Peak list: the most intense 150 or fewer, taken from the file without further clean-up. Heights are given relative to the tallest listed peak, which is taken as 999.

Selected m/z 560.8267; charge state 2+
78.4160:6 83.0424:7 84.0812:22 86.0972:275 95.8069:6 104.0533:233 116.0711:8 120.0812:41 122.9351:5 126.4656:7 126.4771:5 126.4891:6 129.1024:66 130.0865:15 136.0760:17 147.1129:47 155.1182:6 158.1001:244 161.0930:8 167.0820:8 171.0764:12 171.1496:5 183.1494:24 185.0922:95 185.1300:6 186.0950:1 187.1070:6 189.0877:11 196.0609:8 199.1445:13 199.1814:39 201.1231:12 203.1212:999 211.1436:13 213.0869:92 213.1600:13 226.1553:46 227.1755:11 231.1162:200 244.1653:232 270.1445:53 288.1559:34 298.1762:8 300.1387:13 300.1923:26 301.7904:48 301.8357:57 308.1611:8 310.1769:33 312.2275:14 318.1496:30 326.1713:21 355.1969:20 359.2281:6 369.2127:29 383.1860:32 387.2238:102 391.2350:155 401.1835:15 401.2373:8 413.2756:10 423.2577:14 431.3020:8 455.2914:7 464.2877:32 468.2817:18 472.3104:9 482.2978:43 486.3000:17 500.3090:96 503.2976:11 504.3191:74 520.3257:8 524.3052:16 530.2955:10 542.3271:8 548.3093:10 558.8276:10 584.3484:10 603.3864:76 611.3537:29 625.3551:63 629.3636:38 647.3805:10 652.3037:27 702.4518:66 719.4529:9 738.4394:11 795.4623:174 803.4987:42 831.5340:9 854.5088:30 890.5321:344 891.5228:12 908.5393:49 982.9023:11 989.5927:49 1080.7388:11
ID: MVSTVVLFPK
Est. probability: 0.99
Formula: C53H89N11O13S
Monoisotopic mass: 1119.6362 Da
Error: +2.4 ppm
Bonds covered: 9 of 9
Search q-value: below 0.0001
Protein match: Ribosomal protein s17 (SMACR_01597, A0A8S9A1H2)
Location: 150-159
Protein's organism: Sordaria macrospora
Order not fixed by the main ion series: none
Ions assigned: 84.0812 (imm(K-NH3)) | 86.0972 (imm(L/I)) | 104.0533 (imm(M)) | 120.0812 (imm(F)) | 129.1024 (y1-H2O) | 130.0865 (y1-NH3) | 147.1129 (y1) | 161.0930 (internal ST-CO) | 171.0764 (internal ST-H2O) | 171.1496 (internal VV-CO) | 187.1070 (internal VS) | 189.0877 (internal ST) | 199.1445 (internal VV) | 201.1231 (internal TV) | 203.1212 (a2) | 213.1600 (internal VL) | 226.1553 (y2-H2O) | 231.1162 (b2) | 244.1653 (y2) | 270.1445 (internal VST-H2O) | 288.1559 (internal VST) | 300.1387 (b3-H2O) | 300.1923 (internal TVV) | 312.2275 (internal VVL) | 318.1496 (b3) | 387.2238 (internal VSTV) | 391.2350 (y3) | 401.1835 (b4-H2O) | 413.2756 (internal TVVL) | 486.3000 (y9-H2O++) | 504.3191 (y4) | 603.3864 (y5) | 702.4518 (y6) | 803.4987 (y7) | 890.5321 (y8) | 989.5927 (y9)
Another precursor seems to contribute: DPIGITTLYK, 2+, precursor 560.82. Ions: 213.0869 (b2) | 310.1769 (y2) | 326.1713 (b3) | 423.2577 (y3) | 524.3052 (y4) | 625.3551 (y5) | 738.4394 (y6) | 795.4623 (y7) | 908.5393 (y8)

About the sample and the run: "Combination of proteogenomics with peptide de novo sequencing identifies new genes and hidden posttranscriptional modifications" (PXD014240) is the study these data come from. Species sampled: Sordaria macrospora. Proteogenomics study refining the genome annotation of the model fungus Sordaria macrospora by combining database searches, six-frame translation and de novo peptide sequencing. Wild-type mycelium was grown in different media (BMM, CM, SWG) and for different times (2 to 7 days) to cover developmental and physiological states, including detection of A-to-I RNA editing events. Sample details: strain: R19027 (wild type); genotype: wild type; genome: PRJNA391581; material: mycelium; time: 7 days; medium: BMM liquid medium; method: trypsin digestion, pH 8. The peptides come from proteins digested with trypsin.